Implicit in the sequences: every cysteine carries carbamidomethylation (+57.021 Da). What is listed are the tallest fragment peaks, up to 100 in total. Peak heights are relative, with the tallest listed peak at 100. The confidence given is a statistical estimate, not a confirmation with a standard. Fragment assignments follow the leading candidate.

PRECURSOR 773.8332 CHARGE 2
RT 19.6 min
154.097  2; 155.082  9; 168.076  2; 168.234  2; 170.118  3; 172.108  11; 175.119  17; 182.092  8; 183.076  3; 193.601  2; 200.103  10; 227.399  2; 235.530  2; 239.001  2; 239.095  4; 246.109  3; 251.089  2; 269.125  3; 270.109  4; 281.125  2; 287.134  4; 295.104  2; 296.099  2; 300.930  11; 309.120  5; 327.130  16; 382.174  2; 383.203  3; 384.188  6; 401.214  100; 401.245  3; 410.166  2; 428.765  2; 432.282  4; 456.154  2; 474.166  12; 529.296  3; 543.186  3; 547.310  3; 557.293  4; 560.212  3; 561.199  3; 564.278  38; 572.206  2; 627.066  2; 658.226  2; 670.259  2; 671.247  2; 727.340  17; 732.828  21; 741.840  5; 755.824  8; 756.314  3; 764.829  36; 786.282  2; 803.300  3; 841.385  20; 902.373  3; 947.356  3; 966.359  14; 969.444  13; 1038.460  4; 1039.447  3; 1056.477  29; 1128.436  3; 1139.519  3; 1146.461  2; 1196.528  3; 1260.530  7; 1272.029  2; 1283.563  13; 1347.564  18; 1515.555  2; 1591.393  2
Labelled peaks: y1 +R (175.12) | y3 +PE (401.21) | y4 +Y (564.28) | y5 +Y (727.34) | y6 +N (841.39) | y7 +Q (969.44) | y8 +S (1056.48) | y10 +GM[+15.9949] (1260.53) | y11 +S (1347.56) | b2 +QA (200.10) | b3 +S (287.13) | b10 (1146.46) | y3-H2O (383.20) | y3-NH3 (384.19) | y8-H2O (1038.46) | y8-NH3 (1039.45) | y9-CH4SO (1139.52) | y10-CH4SO (1196.53) | y11-CH4SO (1283.56) | b2-H2O (182.09) | b2-NH3 (183.08) | b3-H2O (269.13) | b3-NH3 (270.11) | b4-NH3 (327.13) | b5-NH3 (474.17) | b6-H2O (560.21) | b6-NH3 (561.20) | b8-NH3 (803.30) | b9-NH3 (966.36) | b10-H2O (1128.44) | a2 (172.11) | parent-H2O²⁺ (764.83)
Candidate peptides:
1. QASGM[+15.9949]SQNYYPER | 99%
Modifications: oxidation on M5; Intensity explained: 74%; Bonds covered: 9 of 12; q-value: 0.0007; Residues the ladder does not order: Q1-A2, G4-M5, P11-E12

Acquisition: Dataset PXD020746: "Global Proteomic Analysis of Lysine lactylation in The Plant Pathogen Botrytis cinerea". Sample conditions: organism: Botrytis cinerea; strain: B05.10; material: mycelium; genotype: wild type; medium: YEPD; extract: anti-lactyllysine enriched tryptic peptides. Proteins were subjected to digestion with trypsin. Acquisition: HCD on Q Exactive HF.